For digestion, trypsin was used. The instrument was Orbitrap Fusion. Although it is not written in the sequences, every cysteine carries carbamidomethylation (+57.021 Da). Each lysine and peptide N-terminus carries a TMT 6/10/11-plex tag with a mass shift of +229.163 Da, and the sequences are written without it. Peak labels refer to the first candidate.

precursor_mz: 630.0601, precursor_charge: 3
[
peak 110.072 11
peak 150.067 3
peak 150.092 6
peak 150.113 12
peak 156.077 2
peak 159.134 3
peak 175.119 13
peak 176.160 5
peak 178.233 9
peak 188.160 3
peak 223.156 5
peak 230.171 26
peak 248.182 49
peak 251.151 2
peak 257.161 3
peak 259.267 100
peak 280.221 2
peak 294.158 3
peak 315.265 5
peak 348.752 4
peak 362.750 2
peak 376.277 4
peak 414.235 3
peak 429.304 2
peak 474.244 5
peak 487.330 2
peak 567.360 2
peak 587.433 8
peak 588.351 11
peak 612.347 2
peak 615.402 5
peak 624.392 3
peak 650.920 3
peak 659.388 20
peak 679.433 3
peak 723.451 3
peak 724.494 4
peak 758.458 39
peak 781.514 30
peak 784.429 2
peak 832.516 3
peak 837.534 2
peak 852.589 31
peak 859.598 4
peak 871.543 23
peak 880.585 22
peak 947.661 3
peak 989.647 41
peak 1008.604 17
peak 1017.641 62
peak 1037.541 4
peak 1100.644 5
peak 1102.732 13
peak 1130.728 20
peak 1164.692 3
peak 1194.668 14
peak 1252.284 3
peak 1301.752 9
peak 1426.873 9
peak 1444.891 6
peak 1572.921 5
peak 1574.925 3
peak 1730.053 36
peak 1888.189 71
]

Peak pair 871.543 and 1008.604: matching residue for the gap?
A gap of 137.061 fits histidine (H), residue mass 137.059.

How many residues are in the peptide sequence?
Length: 14 residues.

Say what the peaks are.
1888.189,p
1017.641,b5
989.647,a5
758.458,y8
852.589,a4
781.514,b3
230.171,intact tag
871.543,y9
880.585,b4
659.388,y7
1130.728,b6
1008.604,y10
175.119,y1
1102.732,a6
110.072,immonium H
588.351,y6
1426.873,b10-H2O
1301.752,y13
587.433,b1
1444.891,b10
615.402,b7²⁺
724.494,b2
1164.692,y12
624.392,p-NH3³⁺
650.920,b8²⁺
679.433,b9²⁺
257.161,y2-NH3
294.158,int. HGV
362.750,b2²⁺

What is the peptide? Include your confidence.
1) KHGVHIVAGSVAVR (confidence 0.99)

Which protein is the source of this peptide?
2-oxoglutaramate amidase (mtnU, O31664), residues 74 to 87.